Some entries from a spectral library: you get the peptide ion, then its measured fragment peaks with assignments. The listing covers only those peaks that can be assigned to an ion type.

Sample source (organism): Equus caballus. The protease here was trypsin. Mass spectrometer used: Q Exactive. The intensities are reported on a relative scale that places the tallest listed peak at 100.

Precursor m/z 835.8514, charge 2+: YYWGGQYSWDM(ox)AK
129.103 (14) y1-H2O+; 136.076 (100) imm Y; 147.113 (13) y1+; 159.092 (84) imm W; 218.150 (4) y2+; 244.108 (8) WG internal;
299.139 (50) a2+; 327.134 (9) b2+; 365.185 (10) y3+; 416.215 (7) y4-CH4SO+; 480.213 (10) y4+; 666.289 (7) y5+;
689.325 (9) y6-CH4SO+; 753.323 (7) y6+; 852.387 (8) y7-CH4SO+; 916.385 (8) y7+; 1094.490 (17) y10-CH4SO+; 1158.485 (12) y10+;
1280.564 (8) y11-CH4SO+
Conf.: 99%